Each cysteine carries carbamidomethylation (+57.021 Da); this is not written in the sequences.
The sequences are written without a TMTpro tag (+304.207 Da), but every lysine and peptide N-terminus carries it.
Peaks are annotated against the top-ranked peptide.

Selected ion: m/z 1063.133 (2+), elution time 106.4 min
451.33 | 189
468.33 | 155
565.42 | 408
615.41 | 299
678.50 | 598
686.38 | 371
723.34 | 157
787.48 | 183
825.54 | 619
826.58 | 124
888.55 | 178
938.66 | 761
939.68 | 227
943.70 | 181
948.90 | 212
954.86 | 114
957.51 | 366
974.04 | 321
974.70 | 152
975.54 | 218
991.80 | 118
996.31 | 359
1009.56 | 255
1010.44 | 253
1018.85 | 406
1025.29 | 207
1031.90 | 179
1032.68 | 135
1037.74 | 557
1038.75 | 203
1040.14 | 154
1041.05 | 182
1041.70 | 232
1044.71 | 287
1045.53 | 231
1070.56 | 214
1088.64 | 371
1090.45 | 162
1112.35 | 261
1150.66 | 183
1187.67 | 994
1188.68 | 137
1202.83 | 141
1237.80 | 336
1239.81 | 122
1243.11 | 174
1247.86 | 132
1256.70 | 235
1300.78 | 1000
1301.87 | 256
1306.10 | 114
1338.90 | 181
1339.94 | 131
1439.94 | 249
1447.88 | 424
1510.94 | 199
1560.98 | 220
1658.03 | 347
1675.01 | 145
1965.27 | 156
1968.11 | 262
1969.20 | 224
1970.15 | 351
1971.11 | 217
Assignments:
451.33 y1 +K
565.42 y2 +N
678.50 y3 +L
825.54 y4 +F
938.66 y5 +L
1037.74 y6 +V
1150.66 y7 +I
1237.80 y8 +S
1338.90 y9 +T
1439.94 y10 +T
1510.94 y11 +A
1658.03 y12 +F
468.33 b1 +Y
615.41 b2 +F
686.38 b3 +A
787.48 b4 +T
888.55 b5 +T
975.54 b6 +S
1088.64 b7 +I
1187.67 b8 +V
1300.78 b9 +L
1447.88 b10 +F
1560.98 b11 +L
1675.01 b12 +N
957.51 b6-18
1070.56 b7-18
826.58 y4 iso1
939.68 y5 iso1
1038.75 y6 iso1
1188.68 b8 iso1
1301.87 b9 iso1
1339.94 y9 iso1
Putative IDs: {"YFATTSIVLFLNK": "99%"}
Elemental formula: C90[13C]14H163N17[15N]4O25
From protein: Guanine nucleotide-binding protein G(t) subunit alpha-1 (GNAT1, P11488)
Location: 254-266
Species: Homo sapiens
Measured neutral mass: 2124.251 Da
Residues whose order the peaks leave open: none

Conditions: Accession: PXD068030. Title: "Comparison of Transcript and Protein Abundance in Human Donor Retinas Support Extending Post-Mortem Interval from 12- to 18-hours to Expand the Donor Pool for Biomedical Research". Sample: Homo sapiens. Experimental condition: material: retina (macular punch inferior to fovea); mixed in multiplex: post-mortem interval 12 h and 18 h, 7 donors; fraction: high pH fraction 50% acetonitrile. Digestion protease: trypsin. Spectra were acquired by CID fragmentation; the instrument was Orbitrap Eclipse. Low-resolution MS/MS; allow 0.5 m/z on fragment masses.